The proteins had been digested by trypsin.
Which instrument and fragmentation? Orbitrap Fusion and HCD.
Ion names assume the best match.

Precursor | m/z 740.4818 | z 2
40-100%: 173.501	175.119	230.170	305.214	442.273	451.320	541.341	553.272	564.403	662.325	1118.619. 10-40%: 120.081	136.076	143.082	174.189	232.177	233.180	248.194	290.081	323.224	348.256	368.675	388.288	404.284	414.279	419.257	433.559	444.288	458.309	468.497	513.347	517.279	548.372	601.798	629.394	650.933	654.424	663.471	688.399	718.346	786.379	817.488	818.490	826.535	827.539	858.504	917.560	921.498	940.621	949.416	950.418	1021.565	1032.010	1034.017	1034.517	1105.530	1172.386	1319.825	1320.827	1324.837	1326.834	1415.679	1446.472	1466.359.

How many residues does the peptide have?
Its length is 7 residues.

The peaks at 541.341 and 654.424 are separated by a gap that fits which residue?
A residue mass of 113.084, that of leucine or isoleucine (L/I), matches the observed gap of 113.083.

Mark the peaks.
y1 +K(+304.21) at 451.32, y2 +L at 564.40, y3 +V at 663.47, y4 +Y at 826.54, b1 +(+304.21)-H at 442.27, b2 +V at 541.34, b3 +I at 654.42, b4 +Y at 817.49, a1 at 414.28, a2 at 513.35, imm. Y at 136.08, cleaved tag at 305.21

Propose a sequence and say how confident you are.
1) (+304.21)-HVIYVLK(+304.21) (prob. 0.99)